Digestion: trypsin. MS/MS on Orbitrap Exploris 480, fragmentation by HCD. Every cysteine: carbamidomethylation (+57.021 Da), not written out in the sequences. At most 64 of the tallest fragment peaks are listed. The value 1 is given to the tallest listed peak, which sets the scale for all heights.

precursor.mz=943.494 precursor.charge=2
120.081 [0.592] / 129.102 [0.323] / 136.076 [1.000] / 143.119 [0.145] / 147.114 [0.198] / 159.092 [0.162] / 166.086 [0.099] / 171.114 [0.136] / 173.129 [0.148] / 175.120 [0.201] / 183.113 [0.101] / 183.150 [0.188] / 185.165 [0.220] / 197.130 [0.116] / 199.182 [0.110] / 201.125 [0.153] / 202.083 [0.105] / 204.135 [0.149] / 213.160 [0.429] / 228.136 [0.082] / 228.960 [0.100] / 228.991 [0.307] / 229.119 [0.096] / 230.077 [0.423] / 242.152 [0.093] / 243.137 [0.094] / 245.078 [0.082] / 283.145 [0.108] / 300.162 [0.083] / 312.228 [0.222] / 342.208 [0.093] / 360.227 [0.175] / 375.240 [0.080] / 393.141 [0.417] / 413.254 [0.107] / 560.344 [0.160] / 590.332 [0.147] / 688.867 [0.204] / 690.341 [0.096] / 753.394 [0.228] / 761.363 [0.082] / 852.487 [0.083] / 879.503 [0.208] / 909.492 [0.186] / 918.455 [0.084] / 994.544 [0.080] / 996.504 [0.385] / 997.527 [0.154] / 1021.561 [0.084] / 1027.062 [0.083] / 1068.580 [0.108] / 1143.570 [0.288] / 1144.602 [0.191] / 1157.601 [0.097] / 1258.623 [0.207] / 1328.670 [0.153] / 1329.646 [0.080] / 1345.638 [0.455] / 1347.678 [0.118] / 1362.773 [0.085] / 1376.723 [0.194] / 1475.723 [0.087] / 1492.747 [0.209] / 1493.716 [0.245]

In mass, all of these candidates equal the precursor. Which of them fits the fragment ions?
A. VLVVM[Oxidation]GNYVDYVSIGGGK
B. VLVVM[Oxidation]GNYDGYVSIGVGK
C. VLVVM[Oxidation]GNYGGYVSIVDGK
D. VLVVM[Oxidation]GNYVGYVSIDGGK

It is B, VLVVM[Oxidation]GNYDGYVSIGVGK. Matched b and y ions per candidate: 6 for A, 9 for B, 6 for C and 6 for D.

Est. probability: 0.99
Matched peaks:
147.11 → y1
204.14 → y2
360.23 → y4
560.34 → y6
879.50 → y9
994.54 → y10
1157.60 → y11
1328.67 → y13
1475.72 → y14
213.16 → b2
312.23 → b3
129.10 → y1-H2O
185.17 → a2
393.14 → internal NYD
136.08 → Imm-Y